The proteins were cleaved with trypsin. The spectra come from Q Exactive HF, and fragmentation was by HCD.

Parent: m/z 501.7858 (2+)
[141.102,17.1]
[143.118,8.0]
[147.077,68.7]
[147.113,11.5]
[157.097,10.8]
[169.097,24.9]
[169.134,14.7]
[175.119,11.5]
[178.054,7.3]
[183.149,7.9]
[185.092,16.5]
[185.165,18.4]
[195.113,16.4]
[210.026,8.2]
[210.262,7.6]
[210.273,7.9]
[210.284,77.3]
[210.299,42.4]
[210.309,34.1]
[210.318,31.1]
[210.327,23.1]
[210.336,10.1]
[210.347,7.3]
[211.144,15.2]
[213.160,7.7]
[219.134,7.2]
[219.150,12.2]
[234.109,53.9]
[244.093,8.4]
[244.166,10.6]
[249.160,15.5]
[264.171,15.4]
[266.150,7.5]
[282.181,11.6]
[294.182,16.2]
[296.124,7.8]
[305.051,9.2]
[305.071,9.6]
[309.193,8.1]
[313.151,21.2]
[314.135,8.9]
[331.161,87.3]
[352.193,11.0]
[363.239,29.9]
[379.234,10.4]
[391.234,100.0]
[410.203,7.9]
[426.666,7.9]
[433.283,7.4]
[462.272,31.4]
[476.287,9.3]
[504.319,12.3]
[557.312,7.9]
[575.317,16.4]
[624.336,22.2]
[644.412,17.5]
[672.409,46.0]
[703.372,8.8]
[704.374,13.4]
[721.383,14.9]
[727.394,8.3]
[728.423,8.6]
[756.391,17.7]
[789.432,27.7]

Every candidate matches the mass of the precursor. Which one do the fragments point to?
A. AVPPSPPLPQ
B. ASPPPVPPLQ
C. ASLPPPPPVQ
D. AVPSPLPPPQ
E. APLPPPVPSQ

Candidate E: APLPPPVPSQ. Count of matched b and y ions: 1 for A, 1 for B, 1 for C, 1 for D and 10 for E.

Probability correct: 0.99
Assignments: 141.10 is a(2), 147.08 is y(1), 169.10 is b(2), 234.11 is y(2), 264.17 is b(3)-H2O, 282.18 is b(3), 294.18 is int. PPV, 313.15 is y(3)-H2O, 314.14 is y(3)-NH3, 331.16 is y(3), 379.23 is b(4), 391.23 is int. PPPV, 476.29 is b(5), 575.32 is int. PPPVPS, 624.34 is y(6), 644.41 is a(7), 672.41 is b(7), 703.37 is y(7)-H2O, 721.38 is y(7)